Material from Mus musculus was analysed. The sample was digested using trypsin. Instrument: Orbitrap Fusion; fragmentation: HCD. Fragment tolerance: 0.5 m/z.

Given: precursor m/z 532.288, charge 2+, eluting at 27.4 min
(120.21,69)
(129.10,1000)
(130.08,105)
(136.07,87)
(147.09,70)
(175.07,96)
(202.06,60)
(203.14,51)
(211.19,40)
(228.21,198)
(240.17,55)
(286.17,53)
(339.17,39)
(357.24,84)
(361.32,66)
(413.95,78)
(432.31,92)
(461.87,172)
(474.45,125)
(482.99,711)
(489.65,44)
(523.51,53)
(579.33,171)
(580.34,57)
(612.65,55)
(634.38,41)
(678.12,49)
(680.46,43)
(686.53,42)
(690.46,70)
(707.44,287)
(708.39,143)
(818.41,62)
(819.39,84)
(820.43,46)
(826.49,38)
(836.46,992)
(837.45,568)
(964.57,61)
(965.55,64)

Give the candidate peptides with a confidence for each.
1. QVEKAFWR	confident

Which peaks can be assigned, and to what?
120.21  Imm-F
175.07  y1
211.19  b2-NH3
228.21  b2
339.17  b3-H2O
357.24  b3
361.32  y2
523.51  p-H2O^2
579.33  y4
580.34  y4 isotope
686.53  b6-NH3
690.46  y5-NH3
707.44  y5
708.39  y5 isotope
818.41  y6-H2O
819.39  y6-NH3
820.43  y6-NH3 isotope
836.46  y6
837.45  y6 isotope